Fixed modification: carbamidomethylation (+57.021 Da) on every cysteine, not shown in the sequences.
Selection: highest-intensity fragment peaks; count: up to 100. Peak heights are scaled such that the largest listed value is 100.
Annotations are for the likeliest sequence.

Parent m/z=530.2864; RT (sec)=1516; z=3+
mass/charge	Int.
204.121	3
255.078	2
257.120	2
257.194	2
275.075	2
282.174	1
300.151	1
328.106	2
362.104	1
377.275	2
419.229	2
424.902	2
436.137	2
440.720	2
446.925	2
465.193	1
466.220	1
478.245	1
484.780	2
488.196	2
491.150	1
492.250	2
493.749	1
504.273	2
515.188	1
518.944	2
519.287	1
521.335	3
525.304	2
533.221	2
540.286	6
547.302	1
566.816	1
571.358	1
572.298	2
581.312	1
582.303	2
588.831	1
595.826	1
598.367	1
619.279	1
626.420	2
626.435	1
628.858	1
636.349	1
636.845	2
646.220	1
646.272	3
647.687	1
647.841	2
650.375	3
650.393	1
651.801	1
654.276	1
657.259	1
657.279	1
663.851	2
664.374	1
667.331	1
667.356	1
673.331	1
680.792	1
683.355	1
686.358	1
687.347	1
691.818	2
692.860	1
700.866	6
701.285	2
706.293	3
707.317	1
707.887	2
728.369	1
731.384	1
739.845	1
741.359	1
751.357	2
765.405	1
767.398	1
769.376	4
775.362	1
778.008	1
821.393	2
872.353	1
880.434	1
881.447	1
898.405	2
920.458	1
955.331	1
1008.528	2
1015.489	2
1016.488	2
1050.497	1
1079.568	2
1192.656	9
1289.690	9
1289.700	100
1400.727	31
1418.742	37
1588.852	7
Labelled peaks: y4 521.335, y5 +E 650.375, y6 +D 765.405, y7 +D 880.434, y7²⁺ 440.720, y8 +K 1008.528, y9 +A 1079.568, y9²⁺ 540.286, y10 +L 1192.656, y11 +P 1289.700, y12 +E 1418.742, b3 +GLE 300.151, y2-H2O 257.194, y11-H2O²⁺ 636.349, y11-NH3²⁺ 636.845, y12-H2O 1400.727, y12-H2O²⁺ 700.866, b10-H2O 1050.497, precursor 1588.852, internal KDDE 488.196
Call: GLEPLAKDDEFVKK
Estimated probability: 0.99
Other possibilities: n/a
Calculated monoisotopic mass: 1587.8508 Da; Mass error: -8.5 ppm; Explained intensity: 62%; Measured neutral mass: 1587.837 Da; Order not shown by the fragments: G1-L2, F11-K14

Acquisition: Digestion: trypsin.